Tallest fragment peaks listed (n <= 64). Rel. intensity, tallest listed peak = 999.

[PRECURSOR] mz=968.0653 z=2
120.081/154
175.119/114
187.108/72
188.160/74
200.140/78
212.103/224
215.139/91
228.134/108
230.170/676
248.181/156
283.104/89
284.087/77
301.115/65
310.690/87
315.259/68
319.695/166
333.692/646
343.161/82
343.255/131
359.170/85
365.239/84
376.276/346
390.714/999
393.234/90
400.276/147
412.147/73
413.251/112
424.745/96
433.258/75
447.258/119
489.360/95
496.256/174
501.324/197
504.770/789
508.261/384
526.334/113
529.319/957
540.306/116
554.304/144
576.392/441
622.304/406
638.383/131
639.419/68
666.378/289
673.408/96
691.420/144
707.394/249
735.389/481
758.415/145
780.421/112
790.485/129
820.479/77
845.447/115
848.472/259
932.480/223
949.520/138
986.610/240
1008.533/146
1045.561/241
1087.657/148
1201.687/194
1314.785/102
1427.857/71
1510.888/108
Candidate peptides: {"(+229.16)-YDNLITPVVDSLK(+229.16)": 0.99}
Monoisotopic mass: 1934.1130 Da; Share of listed intensity explained: 35%; Cleavages seen: 11 of 12; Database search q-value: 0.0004; Source protein: THO complex subunit 2 (THOC2, Q8NI27); Location: 590-602; Species: Homo sapiens; Order taken from the database: P7-V8
Labelled peaks:
| m/z | ion |
|---|---|
| 230.170 | whole tag |
| 735.389 | b4 |
| 576.392 | y3 |
| 622.304 | b3 |
| 508.261 | b2 |
| 376.276 | y1 |
| 848.472 | b5 |
| 707.394 | a4 |
| 986.610 | y7 |
| 1087.657 | y8 |
| 691.420 | y4 |
| 949.520 | b6 |
| 790.485 | y5 |
| 673.408 | y4-H2O |
| 489.360 | y2 |
| 393.234 | b1 |
| 365.239 | a1 |
| 343.161 | internal-DNL |
| 820.479 | a5 |
| 1427.857 | y11 |

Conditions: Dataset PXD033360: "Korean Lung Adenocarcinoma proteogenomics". The sample originates from Homo sapiens. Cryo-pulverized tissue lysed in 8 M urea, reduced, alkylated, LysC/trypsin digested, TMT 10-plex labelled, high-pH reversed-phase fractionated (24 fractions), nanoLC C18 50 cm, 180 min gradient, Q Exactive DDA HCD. Experimental condition: material: lung tissue; clinical group: never-smoker lung adenocarcinoma without EGFR or ALK alteration; extract: tryptic peptides, high-pH reversed-phase fraction, global proteome; fraction: 6. Proteolysis: trypsin. Instrument = Q Exactive; fragmentation = HCD.